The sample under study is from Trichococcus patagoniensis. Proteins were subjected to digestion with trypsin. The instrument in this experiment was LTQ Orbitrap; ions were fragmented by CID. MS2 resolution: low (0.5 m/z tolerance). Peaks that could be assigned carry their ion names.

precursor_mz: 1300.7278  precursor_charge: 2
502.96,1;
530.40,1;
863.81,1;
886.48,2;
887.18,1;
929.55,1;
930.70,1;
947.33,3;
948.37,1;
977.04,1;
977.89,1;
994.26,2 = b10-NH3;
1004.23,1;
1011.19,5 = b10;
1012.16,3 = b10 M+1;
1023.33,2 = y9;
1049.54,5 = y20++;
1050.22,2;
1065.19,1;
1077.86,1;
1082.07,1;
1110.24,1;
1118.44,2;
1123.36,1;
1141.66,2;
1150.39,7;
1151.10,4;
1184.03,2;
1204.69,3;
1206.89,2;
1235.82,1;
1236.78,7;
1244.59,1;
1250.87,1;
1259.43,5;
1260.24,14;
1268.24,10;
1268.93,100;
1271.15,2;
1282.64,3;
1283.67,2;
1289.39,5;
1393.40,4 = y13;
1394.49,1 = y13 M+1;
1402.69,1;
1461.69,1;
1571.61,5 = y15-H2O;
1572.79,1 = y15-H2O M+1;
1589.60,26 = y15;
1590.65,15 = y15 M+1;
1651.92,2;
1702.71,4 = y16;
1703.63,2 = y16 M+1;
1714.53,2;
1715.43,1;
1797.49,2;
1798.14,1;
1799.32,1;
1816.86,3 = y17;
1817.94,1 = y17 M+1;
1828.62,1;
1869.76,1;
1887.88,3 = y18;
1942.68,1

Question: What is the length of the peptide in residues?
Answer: It has 25 residues.

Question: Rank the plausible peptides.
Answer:
* IGNAM[Oxidation]PLANIPVGTVIHNIETKPGK | near certain

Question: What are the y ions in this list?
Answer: y9, y13, y15, y16, y17, y18 and y20.

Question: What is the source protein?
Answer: Large ribosomal subunit protein uL2 (rplB, A0A2T5IPC1), residues 126 to 150.

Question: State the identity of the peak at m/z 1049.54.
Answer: m/z 1049.54 is identified as y20++, representing the last 20 residues (PLANIPVGTVIHNIETKPGK), charge 2+.